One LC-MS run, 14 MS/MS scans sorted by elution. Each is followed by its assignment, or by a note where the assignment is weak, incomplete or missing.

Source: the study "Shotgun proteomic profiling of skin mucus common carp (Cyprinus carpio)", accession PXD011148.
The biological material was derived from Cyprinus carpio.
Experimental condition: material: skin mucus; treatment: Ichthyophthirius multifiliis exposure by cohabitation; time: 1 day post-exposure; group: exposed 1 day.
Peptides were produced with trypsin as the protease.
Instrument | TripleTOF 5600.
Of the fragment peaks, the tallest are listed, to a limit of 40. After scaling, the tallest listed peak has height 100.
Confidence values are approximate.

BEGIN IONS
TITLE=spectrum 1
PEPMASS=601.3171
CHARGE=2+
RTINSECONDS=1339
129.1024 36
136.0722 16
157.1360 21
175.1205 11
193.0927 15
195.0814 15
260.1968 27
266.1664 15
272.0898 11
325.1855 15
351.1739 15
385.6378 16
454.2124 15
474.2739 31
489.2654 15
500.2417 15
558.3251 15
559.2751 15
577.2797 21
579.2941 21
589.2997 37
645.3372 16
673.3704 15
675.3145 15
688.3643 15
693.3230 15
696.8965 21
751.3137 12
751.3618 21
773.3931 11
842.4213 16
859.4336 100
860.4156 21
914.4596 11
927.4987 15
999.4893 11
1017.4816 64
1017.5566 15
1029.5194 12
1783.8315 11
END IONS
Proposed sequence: ALSAGNVDEAVR
Reliability: strong
Runners-up: -
Modifications: none
Backbone bonds with an ion: 5 of 11
Measured neutral mass: 1200.620 Da
Stretches of unproven order: A1-A4, G5-N6, E9-V11
Marked peaks: 175.1205 y1 | 474.2739 y4 | 589.2997 y5 | 688.3643 y6 | 859.4336 y8 | 842.4213 y8-NH3 | 999.4893 y10-H2O | 500.2417 y10-H2O(2+) | 325.1855 b4-H2O | 157.1360 a2

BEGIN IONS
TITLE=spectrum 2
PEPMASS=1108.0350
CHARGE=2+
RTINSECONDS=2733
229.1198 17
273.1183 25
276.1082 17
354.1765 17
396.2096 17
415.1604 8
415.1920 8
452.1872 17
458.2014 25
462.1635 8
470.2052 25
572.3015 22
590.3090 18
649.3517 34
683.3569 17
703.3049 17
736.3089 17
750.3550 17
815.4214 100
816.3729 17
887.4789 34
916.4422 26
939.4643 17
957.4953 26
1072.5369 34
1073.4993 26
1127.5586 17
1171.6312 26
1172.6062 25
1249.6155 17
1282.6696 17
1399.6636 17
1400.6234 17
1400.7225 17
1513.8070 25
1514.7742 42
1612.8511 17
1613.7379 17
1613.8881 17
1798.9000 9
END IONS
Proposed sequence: AQMSGQVNVEVDAAPQQDLSK
Reliability: strong
Runners-up: -
Modifications: none
Backbone bonds with an ion: 5 of 20
Measured neutral mass: 2214.055 Da
Stretches of unproven order: A1-N8, V9-V11, P15-Q16, Q17-K21
Marked peaks: 590.3090 y5 | 815.4214 y7 | 957.4953 y9 | 1072.5369 y10 | 816.3729 b8 | 1400.6234 b14 | 572.3015 y5-H2O | 273.1183 internal SGQ | 354.1765 internal PQQ

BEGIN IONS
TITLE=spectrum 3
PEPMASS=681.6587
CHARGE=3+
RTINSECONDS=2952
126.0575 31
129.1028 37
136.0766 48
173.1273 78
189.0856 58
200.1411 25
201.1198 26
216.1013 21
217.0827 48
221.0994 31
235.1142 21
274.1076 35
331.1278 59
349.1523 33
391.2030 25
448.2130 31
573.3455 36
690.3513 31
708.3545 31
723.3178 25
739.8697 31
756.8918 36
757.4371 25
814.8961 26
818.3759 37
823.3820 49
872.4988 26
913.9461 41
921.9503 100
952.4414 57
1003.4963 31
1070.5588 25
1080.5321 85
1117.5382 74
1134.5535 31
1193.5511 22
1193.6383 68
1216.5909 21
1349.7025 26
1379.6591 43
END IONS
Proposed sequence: SEGYQVYVNGKEMYTFK
Reliability: very strong
Runners-up: -
Modifications: none
Backbone bonds with an ion: 8 of 16
Protein match: Uncharacterized protein lgals4 isoform X3 (lgals4, A0A9R0BDJ3)
Taxon: Cyprinus carpio
Measured neutral mass: 2041.954 Da
Stretches of unproven order: S1-E2, Y4-Q5, G10-K11, E12-K17
Marked peaks: 818.3759 y6 | 1003.4963 y8 | 1117.5382 y9 | 1216.5909 y10 | 1379.6591 y11 | 739.8697 y12(2+) | 913.9461 y15(2+) | 217.0827 b2 | 274.1076 b3 | 129.1028 y1-H2O | 189.0856 a2 | 349.1523 internal GYQ | 136.0766 Imm-Y

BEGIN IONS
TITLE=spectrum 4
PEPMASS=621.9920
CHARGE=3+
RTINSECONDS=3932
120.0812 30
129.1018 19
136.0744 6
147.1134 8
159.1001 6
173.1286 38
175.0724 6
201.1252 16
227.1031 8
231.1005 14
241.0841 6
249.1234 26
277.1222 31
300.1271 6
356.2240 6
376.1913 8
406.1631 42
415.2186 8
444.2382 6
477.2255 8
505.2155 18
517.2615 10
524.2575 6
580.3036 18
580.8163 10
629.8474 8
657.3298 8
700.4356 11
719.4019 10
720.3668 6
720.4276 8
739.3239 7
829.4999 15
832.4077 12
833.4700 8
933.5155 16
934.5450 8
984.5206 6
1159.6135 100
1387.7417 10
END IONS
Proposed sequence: SLFEEVPETLSEVEKK
Reliability: strong
Runners-up: -
Modifications: none
Backbone bonds with an ion: 7 of 15
Measured neutral mass: 1862.954 Da
Stretches of unproven order: S1-L2, F3-E4, P7-E8, T9-L10, S11-K15
Marked peaks: 147.1134 y1 | 719.4019 y6 | 933.5155 y8 | 1159.6135 y10 | 580.3036 y10(2+) | 629.8474 y11(2+) | 1387.7417 y12 | 201.1252 b2 | 477.2255 b4 | 129.1018 y1-H2O | 173.1286 a2 | 227.1031 internal PE | 406.1631 internal FEE | 120.0812 Imm-F

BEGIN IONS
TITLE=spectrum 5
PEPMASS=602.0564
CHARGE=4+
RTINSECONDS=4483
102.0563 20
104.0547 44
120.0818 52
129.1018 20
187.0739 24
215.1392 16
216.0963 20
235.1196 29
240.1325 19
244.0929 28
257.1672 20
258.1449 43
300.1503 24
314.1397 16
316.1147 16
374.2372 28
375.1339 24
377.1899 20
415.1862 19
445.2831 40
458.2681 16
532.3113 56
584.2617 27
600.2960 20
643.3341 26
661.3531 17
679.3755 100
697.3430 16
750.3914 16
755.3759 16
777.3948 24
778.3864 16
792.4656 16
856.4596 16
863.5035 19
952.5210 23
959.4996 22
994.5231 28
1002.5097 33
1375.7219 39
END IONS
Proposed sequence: MNELGEEVKPHFMAIFSAVQK
Reliability: very strong
Runners-up: -
Modifications: none
Backbone bonds with an ion: 10 of 20
Measured neutral mass: 2404.196 Da
Stretches of unproven order: M1-E3, G5-K9, P10-F12, V19-K21
Marked peaks: 374.2372 y3 | 445.2831 y4 | 532.3113 y5 | 679.3755 y6 | 792.4656 y7 | 863.5035 y8 | 994.5231 y9 | 1375.7219 y12 | 959.4996 y17(2+) | 375.1339 b3 | 129.1018 y1-H2O | 258.1449 y2-NH3 | 697.3430 b12-H2O(2+) | 216.0963 internal NE-CO | 235.1196 internal PH | 244.0929 internal NE | 316.1147 internal GEE | 415.1862 internal GEEV | 584.2617 internal PHFMA | 102.0563 Imm-E | 104.0547 Imm-M | 120.0818 Imm-F

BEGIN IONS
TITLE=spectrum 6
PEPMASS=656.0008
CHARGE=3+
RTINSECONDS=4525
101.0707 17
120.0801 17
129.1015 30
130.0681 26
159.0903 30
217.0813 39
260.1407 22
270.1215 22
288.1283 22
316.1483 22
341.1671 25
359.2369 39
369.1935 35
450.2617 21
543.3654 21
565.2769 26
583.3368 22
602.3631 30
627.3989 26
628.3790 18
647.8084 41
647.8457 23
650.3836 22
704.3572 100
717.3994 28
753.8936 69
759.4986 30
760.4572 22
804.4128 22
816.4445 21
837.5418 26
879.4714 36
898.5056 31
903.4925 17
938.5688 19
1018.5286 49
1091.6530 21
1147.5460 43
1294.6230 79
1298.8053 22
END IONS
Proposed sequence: ATWTVIFEDSVDKDALR
Reliability: very strong
Runners-up: -
Modifications: none
Backbone bonds with an ion: 11 of 16
Measured neutral mass: 1964.981 Da
Stretches of unproven order: A1-W3, K13-D14, A15-R17
Marked peaks: 359.2369 y3 | 602.3631 y5 | 717.3994 y6 | 816.4445 y7 | 903.4925 y8 | 1018.5286 y9 | 1147.5460 y10 | 1294.6230 y11 | 647.8084 y11(2+) | 704.3572 y12(2+) | 753.8936 y13(2+) | 804.4128 y14(2+) | 565.2769 y10-H2O(2+) | 341.1671 b3-H2O | 120.0801 Imm-F | 159.0903 Imm-W

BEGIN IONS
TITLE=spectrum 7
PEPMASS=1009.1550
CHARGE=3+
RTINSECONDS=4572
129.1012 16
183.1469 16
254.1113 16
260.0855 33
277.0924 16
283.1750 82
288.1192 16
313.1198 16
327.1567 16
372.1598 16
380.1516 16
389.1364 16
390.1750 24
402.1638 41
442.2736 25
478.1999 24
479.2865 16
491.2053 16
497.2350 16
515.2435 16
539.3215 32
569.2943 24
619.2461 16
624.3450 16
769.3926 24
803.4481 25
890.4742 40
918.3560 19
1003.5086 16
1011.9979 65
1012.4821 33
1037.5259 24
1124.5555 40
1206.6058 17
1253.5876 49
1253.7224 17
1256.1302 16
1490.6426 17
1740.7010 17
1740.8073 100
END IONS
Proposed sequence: SGDAAIVEM(+15.99)IPGKPMC(+57.02)VESFSTYPPLGR
Reliability: strong
Runners-up: -
Modifications: oxidation on M9 and carbamidomethylation on C16
Backbone bonds with an ion: 11 of 27
Measured neutral mass: 3024.443 Da
Stretches of unproven order: S1-D3, V7-I10, P11-K13, P14-E18, T22-Y23, P25-R28
Marked peaks: 442.2736 y4 | 539.3215 y5 | 803.4481 y7 | 890.4742 y8 | 1037.5259 y9 | 1124.5555 y10 | 1740.8073 y15 | 1011.9979 y18(2+) | 1256.1302 y22(2+) | 260.0855 b3 | 402.1638 b5 | 515.2435 b6 | 313.1198 b4-H2O | 497.2350 b6-H2O | 283.1750 internal PGK

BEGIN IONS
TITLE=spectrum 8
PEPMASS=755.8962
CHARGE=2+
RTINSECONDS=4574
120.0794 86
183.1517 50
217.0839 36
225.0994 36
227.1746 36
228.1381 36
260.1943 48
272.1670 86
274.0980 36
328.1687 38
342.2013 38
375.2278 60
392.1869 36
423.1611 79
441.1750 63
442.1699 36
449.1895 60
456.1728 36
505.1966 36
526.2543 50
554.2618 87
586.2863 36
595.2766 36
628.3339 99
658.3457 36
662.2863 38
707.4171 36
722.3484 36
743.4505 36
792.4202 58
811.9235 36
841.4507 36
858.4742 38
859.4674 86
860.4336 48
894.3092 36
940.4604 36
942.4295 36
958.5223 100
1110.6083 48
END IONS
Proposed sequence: (-17.03)-QNNTIVDTVLSAPR
Reliability: strong
Runners-up: -
Modifications: cyclisation to pyroglutamate on the N-terminus
Backbone bonds with an ion: 4 of 13
Measured neutral mass: 1509.778 Da
Stretches of unproven order: Q1-T4, T8-R14
Marked peaks: 743.4505 y7 | 858.4742 y8 | 441.1750 b4 | 554.2618 b5 | 841.4507 y8-NH3 | 423.1611 b4-H2O

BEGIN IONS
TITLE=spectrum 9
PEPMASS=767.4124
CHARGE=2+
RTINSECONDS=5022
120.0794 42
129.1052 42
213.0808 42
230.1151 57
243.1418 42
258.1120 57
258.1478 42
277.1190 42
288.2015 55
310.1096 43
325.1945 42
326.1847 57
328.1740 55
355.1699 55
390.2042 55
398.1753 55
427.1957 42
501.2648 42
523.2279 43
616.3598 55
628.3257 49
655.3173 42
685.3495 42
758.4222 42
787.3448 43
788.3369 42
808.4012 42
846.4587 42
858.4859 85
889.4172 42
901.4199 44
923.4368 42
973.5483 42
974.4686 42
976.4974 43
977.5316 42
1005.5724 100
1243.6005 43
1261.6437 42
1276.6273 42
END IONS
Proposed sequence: QEASLFELLVQEK
Reliability: strong
Runners-up: -
Modifications: none
Backbone bonds with an ion: 4 of 12
Measured neutral mass: 1532.810 Da
Stretches of unproven order: Q1-E2, A3-L5, E7-L8, L9-K13
Marked peaks: 616.3598 y5 | 858.4859 y7 | 1005.5724 y8 | 258.1120 b2 | 258.1478 y2-H2O | 788.3369 b7-NH3 | 901.4199 b8-NH3 | 230.1151 a2 | 390.2042 internal LFE | 120.0794 Imm-F

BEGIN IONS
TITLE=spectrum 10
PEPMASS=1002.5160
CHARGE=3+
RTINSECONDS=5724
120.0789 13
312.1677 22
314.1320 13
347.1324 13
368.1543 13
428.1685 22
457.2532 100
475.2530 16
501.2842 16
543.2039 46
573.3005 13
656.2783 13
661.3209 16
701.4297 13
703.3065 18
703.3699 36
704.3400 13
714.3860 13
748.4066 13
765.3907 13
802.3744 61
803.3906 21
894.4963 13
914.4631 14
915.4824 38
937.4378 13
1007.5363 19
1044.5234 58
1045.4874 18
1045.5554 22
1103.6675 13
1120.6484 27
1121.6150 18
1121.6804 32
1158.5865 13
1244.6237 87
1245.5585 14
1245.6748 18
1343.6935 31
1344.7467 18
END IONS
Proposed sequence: FGSKPTLYLLPTDNDVSIEIVMDGAGPR
Reliability: strong
Runners-up: -
Modifications: none
Backbone bonds with an ion: 9 of 27
Protein match: Protein-glutamine gamma-glutamyltransferase K (LOC109061201, A0A8C1Y529)
Protein positions: 535-562
Taxon: Cyprinus carpio
Measured neutral mass: 3004.526 Da
Stretches of unproven order: F1-L9, P11-D15, S17-I18, M22-D23, G24-R28
Marked peaks: 457.2532 y5 | 703.3065 y7 | 802.3744 y8 | 915.4824 y9 | 1044.5234 y10 | 1244.6237 y12 | 1343.6935 y13 | 1007.5363 b9 | 1120.6484 b10 | 312.1677 y3-NH3 | 714.3860 b7-NH3 | 765.3907 b14-H2O(2+) | 314.1320 internal PTD | 475.2530 internal PTLY | 543.2039 internal PTDND | 120.0789 Imm-F

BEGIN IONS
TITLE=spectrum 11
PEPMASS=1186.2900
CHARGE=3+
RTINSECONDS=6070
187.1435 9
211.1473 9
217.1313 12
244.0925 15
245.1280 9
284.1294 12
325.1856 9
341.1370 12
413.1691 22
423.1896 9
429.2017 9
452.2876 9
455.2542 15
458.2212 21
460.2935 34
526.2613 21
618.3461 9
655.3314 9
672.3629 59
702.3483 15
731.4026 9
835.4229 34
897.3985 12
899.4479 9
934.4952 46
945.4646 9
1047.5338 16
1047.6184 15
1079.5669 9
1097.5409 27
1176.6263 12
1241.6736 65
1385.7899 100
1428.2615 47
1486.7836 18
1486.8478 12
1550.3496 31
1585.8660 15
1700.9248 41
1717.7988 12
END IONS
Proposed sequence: LTQDPFPLYPGEEIQKDVTPLQIVYPDTALR
Reliability: strong
Runners-up: -
Modifications: none
Backbone bonds with an ion: 11 of 30
Measured neutral mass: 3555.848 Da
Stretches of unproven order: L1-D4, P5-F6, P7-Y9, P10-K16, P20-I23, P26-D27, T28-R31
Marked peaks: 460.2935 y4 | 672.3629 y6 | 835.4229 y7 | 934.4952 y8 | 1385.7899 y12 | 1486.8478 y13 | 1585.8660 y14 | 1700.9248 y15 | 1241.6736 y22(2+) | 1428.2615 y25(2+) | 1550.3496 y27(2+) | 458.2212 b4 | 702.3483 b6 | 655.3314 y6-NH3 | 325.1856 b3-H2O | 187.1435 a2 | 244.0925 internal QD | 245.1280 internal PF | 413.1691 internal PGEE | 429.2017 internal GEEI | 452.2876 internal PLQI

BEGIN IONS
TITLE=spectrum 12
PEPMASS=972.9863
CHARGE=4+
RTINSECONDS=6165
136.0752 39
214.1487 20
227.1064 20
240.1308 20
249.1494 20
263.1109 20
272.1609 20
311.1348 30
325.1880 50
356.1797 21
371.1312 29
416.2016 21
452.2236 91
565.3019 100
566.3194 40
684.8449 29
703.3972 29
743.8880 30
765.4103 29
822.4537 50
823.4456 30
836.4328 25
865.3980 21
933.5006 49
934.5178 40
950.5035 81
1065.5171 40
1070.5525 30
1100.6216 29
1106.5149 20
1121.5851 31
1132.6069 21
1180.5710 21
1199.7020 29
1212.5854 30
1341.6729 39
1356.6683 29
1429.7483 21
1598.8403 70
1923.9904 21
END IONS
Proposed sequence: EVGRKPPTFTDASVIATELLDSGYEFDQGSIIYNR
Reliability: weak
Runners-up: -
Measured neutral mass: 3887.916 Da
Marked peaks: 452.2236 y3 | 565.3019 y4 | 765.4103 y6 | 822.4537 y7 | 950.5035 y8 | 1065.5171 y9 | 1212.5854 y10 | 1598.8403 b15 | 325.1880 b6-H2O(2+) | 684.8449 b13-H2O(2+) | 136.0752 Imm-Y

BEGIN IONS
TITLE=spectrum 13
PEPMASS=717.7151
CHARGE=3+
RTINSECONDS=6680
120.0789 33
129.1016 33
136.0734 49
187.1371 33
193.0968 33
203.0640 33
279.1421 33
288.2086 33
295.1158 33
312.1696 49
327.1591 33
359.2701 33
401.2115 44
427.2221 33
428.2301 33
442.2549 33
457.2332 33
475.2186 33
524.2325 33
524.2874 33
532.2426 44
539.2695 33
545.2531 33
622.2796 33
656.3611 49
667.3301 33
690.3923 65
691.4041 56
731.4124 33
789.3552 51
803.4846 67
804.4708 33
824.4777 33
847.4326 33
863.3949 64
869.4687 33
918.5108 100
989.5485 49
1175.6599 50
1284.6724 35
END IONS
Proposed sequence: GYTNWAIGLSVADLTETLVK
Reliability: strong
Runners-up: -
Modifications: none
Backbone bonds with an ion: 7 of 19
Measured neutral mass: 2150.123 Da
Stretches of unproven order: G1-G8, S10-V11, T15-T17, L18-K20
Marked peaks: 359.2701 y3 | 690.3923 y6 | 803.4846 y7 | 918.5108 y8 | 989.5485 y9 | 1175.6599 y11 | 863.3949 b8 | 129.1016 y1-H2O | 789.3552 b7-NH3 | 193.0968 a2 | 428.2301 internal WAIG | 136.0734 Imm-Y

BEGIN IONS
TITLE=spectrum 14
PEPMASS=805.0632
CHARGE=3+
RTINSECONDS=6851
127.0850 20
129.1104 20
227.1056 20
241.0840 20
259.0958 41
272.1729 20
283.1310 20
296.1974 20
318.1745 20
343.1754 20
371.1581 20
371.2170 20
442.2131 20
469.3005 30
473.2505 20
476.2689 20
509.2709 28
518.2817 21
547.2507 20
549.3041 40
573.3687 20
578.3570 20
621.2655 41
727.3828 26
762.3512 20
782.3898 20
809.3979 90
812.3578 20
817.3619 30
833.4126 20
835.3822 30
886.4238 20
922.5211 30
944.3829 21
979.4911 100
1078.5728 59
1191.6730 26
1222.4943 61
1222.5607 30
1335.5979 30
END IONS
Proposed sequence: FRSDDITEEELVGLMEQFVR
Reliability: strong
Runners-up: -
Modifications: none
Backbone bonds with an ion: 8 of 19
Protein match: carbonyl reductase (NADPH) (cbr1, A0A9Q9ZJ07)
Protein positions: 157-176
Taxon: Cyprinus carpio
Measured neutral mass: 2412.168 Da
Stretches of unproven order: F1-D5, I6-T7, G13-L14, M15-E16, Q17-R20
Marked peaks: 549.3041 y4 | 809.3979 y6 | 979.4911 y8 | 1078.5728 y9 | 1191.6730 y10 | 621.2655 b5 | 835.3822 b7 | 547.2507 b9(2+) | 1335.5979 b11